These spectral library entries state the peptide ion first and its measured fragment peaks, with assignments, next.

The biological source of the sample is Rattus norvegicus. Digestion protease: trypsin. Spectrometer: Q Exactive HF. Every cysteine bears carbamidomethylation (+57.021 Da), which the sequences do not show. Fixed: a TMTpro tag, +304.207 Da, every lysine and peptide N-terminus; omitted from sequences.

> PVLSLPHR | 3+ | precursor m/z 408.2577
'501.335': 100 "b2"
'609.346': 61 "y5"
'305.214': 54 "intact tag"
'175.119': 39 "y1"
'473.341': 34 "a2"
'683.441': 30 "b4-H2O"
'614.419': 29 "b3"
'701.452': 25 "b4"
'722.431': 19 "y6"
'392.204': 18 "y3-NH3"
'187.640': 17
'205.119': 15 "y3++"
'235.119': 15 "internal-PH"
'522.315': 14 "y4"
'312.178': 13 "y2"
'173.128': 9 "internal-LS-CO"
'295.151': 8 "y2-NH3"
'110.071': 7 "imm. H"
'252.145': 6
'201.637': 6
'658.312': 5
'183.113': 4 "internal-LS-H2O"
'586.425': 4 "a3"
'158.092': 4 "y1-NH3"
'166.061': 4
'500.332': 4
'349.198': 4
'673.456': 4 "a4"
'655.301': 4
'815.436': 3
'821.499': 3 "y7"
'207.124': 3 "internal-PH-CO"
'322.162': 3
'374.272': 3 "a1"
'201.123': 3 "internal-LS"
'391.220': 3 "y3-H2O"
'592.319': 2 "y5-NH3"
'304.210': 2
'230.170': 2
'591.336': 2 "y5-H2O"
'451.320': 2
'768.530': 2
'402.267': 2 "b1"
'112.087': 2 "imm. R-NH3"
'418.298': 2
'654.300': 2
'704.420': 2 "y6-H2O"
'116.071': 2
'217.108': 2
'156.593': 2 "y2++"
'472.338': 2
'233.180': 1
'253.129': 1
'237.174': 1
'277.141': 1
'374.193': 1
'157.108': 1 "y1-H2O"
'155.093': 1
'671.444': 1
'613.415': 1
'619.332': 1
'234.135': 1
Chance of being right: 99%

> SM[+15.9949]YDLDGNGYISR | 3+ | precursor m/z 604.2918
'136.076': 100 "imm. Y"
'539.281': 96 "b2"
'766.384': 88 "y7"
'881.410': 74 "y8"
'753.374': 73 "b4-CH4SO"
'817.372': 68 "b4"
'830.458': 51
'374.234': 44
'595.320': 35 "y5"
'261.144': 34
'392.246': 32 "b1"
'994.495': 28 "y9"
'701.415': 28
'630.378': 24
'702.345': 21 "b3"
'552.368': 19
'864.385': 19 "y8-NH3"
'279.098': 19 "internal-YD"
'175.119': 17 "y1"
'709.363': 17 "y6"
'610.352': 17
'749.357': 17 "y7-NH3"
'475.283': 16 "b2-CH4SO"
'451.320': 16
'201.123': 15 "internal-IS"
'531.310': 13
'521.271': 11 "b2-H2O"
'653.415': 9
'229.118': 9 "internal-DL"
'447.290': 9
'754.462': 8
'305.214': 8 "intact tag"
'245.124': 8 "y2-NH3"
'681.389': 7
'592.341': 7
'347.135': 7
'929.527': 7
'977.474': 7 "y9-NH3"
'462.162': 7
'863.401': 6 "y8-H2O"
'538.302': 6 "y4"
'674.354': 6 "a3"
'725.379': 6
'1109.524': 6 "y10"
'735.363': 5
'201.087': 5
'692.336': 5 "y6-NH3"
'638.346': 5 "b3-CH4SO"
'883.505': 4
'185.092': 4
'158.092': 4 "y1-NH3"
'820.453': 4
'230.170': 4
'846.372': 4
'930.456': 4 "b5"
'1092.502': 4 "y10-NH3"
'1058.567': 4
'358.209': 4 "y3-NH3"
'315.692': 4
'172.072': 4 "internal-GN"
'229.140': 4
'110.071': 4
'229.093': 4 "internal-GNG"
'802.462': 3
Chance of being right: 99%